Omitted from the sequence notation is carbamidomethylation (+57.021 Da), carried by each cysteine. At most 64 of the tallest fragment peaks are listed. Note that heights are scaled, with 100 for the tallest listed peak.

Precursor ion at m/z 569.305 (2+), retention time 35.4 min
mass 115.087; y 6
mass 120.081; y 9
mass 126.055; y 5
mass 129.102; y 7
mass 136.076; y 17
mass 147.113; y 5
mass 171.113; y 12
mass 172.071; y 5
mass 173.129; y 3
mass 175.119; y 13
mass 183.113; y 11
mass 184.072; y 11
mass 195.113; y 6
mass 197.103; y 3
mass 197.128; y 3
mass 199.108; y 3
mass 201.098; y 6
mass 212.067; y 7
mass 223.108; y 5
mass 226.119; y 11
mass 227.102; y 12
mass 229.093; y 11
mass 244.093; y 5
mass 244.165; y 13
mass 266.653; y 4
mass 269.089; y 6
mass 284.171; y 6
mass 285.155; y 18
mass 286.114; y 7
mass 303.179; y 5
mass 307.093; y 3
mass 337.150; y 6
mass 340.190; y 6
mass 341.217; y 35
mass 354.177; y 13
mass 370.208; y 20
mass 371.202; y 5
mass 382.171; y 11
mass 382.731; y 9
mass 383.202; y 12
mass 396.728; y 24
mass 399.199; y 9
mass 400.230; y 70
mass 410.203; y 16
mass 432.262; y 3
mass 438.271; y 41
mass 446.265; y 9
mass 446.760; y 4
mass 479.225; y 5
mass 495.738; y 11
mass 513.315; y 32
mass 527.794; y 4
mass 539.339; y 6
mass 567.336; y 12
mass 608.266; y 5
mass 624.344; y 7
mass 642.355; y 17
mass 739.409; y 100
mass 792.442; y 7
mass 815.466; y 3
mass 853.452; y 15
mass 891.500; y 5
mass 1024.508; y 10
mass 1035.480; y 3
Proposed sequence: LGNNPELPGAR
Match probability: 0.99
Mods: none
Chemical formula: C48H80N16O16
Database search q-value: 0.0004
Observed mass: 1136.595 Da
Order not shown by the fragments: G9-A10
Peak labels: 175.119 is y1, 303.179 is y3, 400.230 is y4, 513.315 is y5, 642.355 is y6, 739.409 is y7, 370.208 is y7++, 853.452 is y8, 1024.508 is y10, 171.113 is b2, 285.155 is b3, 399.199 is b4, 383.202 is y4-NH3, 624.344 is y6-H2O, 382.171 is b4-NH3, 479.225 is b5-NH3, 608.266 is b6-NH3, 371.202 is a4, 172.071 is int(GN), 199.108 is int(PE-CO), 201.098 is int(NN-CO), 226.119 is int(PGA), 227.102 is int(PE), 229.093 is int(NN), 286.114 is int(GNN)

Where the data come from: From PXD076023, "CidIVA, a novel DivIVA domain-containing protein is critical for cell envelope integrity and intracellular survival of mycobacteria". Proteins were subjected to digestion with trypsin. The instrument was orbitrap, and the fragmentation method was HCD.